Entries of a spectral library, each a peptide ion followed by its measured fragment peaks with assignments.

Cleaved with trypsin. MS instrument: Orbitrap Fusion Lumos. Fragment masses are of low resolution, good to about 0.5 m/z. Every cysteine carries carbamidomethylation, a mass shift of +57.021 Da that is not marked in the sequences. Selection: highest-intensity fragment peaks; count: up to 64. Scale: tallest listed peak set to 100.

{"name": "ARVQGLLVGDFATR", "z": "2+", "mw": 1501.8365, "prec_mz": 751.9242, "peakList": [[175.1,17,"y1"],[272.2,37],[346.3,17],[494.4,63,"y4"],[555.5,23],[563.4,14],[583.4,16],[619.6,16],[666.5,19],[670.5,16],[692.5,14],[720.6,15,"b7-H2O"],[724.5,15],[729.7,24],[734.5,18],[738.6,21,"b7"],[742.5,26],[765.6,17,"y7"],[771.4,28],[793.5,14],[804.5,17],[807.8,19],[813.5,22],[818.6,17],[837.6,23,"b8"],[840.5,18],[843.5,23],[859.7,17],[862.5,15],[868.6,21],[878.5,25,"y8"],[880.5,18],[884.7,14],[898.4,18],[911.5,41],[915.7,15],[924.7,23],[929.4,26],[932.9,15],[936.5,20],[939.6,15],[944.5,80],[976.6,14],[981.4,23],[990.7,18],[997.5,14],[1003.4,20],[1009.6,100,"b10"],[1014.5,14],[1026.7,14],[1032.6,16],[1043.6,27],[1048.6,25,"y10"],[1072.6,21],[1089.0,14],[1101.6,18],[1118.6,19],[1142.6,14],[1156.6,28,"b11"],[1161.8,14],[1176.7,15,"y11"],[1227.8,14,"b12"],[1233.6,16],[1275.7,21,"y12"]]}
Conf.: 0.99

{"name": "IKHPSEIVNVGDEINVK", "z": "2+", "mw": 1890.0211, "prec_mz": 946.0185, "peakList": [[231.2,15],[235.2,5],[242.2,7,"b2"],[360.3,7,"y3"],[361.3,15,"b3-H2O"],[379.3,13,"b3"],[427.3,3],[473.4,5,"y4"],[526.4,3],[602.4,8,"y5"],[628.4,3],[640.4,4],[645.6,4],[687.5,6],[692.5,5,"b6"],[701.5,2],[710.2,11,"b13++"],[717.4,4,"y6"],[739.5,7],[752.7,3],[757.1,8,"y14++"],[766.7,3],[774.5,12,"y7"],[805.6,5,"b7"],[807.6,3],[816.8,27,"y15-H2O++"],[825.7,27,"y15++"],[841.5,3],[850.6,3],[873.4,11,"y8"],[876.5,3,"a8"],[889.8,4],[904.6,6,"b8"],[911.5,4],[928.6,3],[937.8,13],[970.6,2,"y9-NH3"],[987.6,14,"y9"],[1018.7,4,"b9"],[1024.5,2],[1040.5,3],[1044.6,3],[1086.6,11,"y10"],[1117.7,8,"b10"],[1153.7,4],[1159.7,4],[1177.6,5],[1187.6,3],[1199.8,7,"y11"],[1264.7,4],[1267.7,3],[1272.7,3,"b12-NH3"],[1289.7,8,"b12"],[1328.8,5,"y12"],[1366.8,5],[1397.8,4,"y13-H2O"],[1415.8,16,"y13"],[1418.8,7,"b13"],[1495.8,8,"y14-NH3"],[1503.9,5,"a14"],[1512.8,100,"y14"],[1531.9,7,"b14"],[1646.0,5,"b15"],[1649.9,4,"y15"]]}
Conf.: 0.99

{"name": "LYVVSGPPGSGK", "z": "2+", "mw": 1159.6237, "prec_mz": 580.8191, "peakList": [[171.2,5],[199.2,4],[230.2,4],[249.3,33,"a2"],[277.2,47,"b2"],[376.3,25,"b3"],[414.2,3],[445.3,8,"y5"],[447.5,4],[463.3,4],[475.3,3,"b4"],[476.4,4],[483.5,3],[502.3,4],[518.7,4],[524.4,5],[531.8,13],[540.6,3],[542.4,28,"y6"],[547.3,3],[553.5,4],[562.4,6,"b5"],[563.4,3],[571.5,5],[574.6,3],[589.5,3],[591.5,5],[599.4,39,"y7"],[620.6,3],[625.0,10],[628.6,3],[639.3,3],[647.6,5],[668.4,6,"y8-H2O"],[671.6,3],[681.3,3],[686.4,100,"y8"],[697.5,3],[706.6,33],[712.6,5],[715.5,3],[720.2,3],[727.5,3],[738.5,3],[749.4,3],[756.6,4],[763.5,3],[767.5,6,"y9-H2O"],[777.6,4],[785.5,89,"y9"],[800.5,3],[817.5,3],[820.4,7],[826.6,3],[832.5,3],[857.5,3],[866.5,4,"y10-H2O"],[874.4,4],[877.4,4],[884.6,81,"y10"],[919.5,6],[933.5,3],[947.6,3],[1047.5,11,"y11"]]}
Conf.: 0.99